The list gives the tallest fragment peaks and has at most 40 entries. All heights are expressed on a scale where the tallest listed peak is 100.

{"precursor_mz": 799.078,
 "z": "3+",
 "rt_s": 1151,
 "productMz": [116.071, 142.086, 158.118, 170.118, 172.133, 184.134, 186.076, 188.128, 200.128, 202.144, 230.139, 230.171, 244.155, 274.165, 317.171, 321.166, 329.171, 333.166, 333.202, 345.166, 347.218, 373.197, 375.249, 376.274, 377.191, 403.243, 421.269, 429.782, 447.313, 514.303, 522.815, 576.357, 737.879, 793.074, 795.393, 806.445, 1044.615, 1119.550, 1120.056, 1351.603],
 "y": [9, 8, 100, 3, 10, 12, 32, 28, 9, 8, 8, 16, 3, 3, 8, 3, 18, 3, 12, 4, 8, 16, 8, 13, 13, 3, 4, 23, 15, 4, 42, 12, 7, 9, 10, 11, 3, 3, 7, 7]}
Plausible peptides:
- [TMT6plex]-RK[TMT6plex]DADGEEDDTEEAK[TMT6plex] 0.99
Modified residues: a TMT 6/10/11-plex tag on the N-terminus, a TMT 6/10/11-plex tag on K2 and a TMT 6/10/11-plex tag on K15; Explained intensity: 34%; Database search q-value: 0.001; Source protein: RNA helicase aquarius (Aqr, Q8CFQ3); Residues: 761-775; Organism: Mus musculus; Order taken from the database: R1-D3, A4-D5, G6-D9, T11-E12
Marked peaks: 522.815 (b5²⁺), 429.782 (b3²⁺), 230.171 (whole tag), 447.313 (y2), 376.274 (y1), 576.357 (y3), 806.445 (y5), 795.393 (b10²⁺), 793.074 (prec-H2O³⁺), 737.879 (b9²⁺), 1351.603 (y10), 514.303 (b5-NH3²⁺), 421.269 (b3-NH3²⁺), 1044.615 (b5)

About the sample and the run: Organism of origin: Mus musculus. For digestion, trypsin was used. Spectra were recorded on Q Exactive using HCD fragmentation.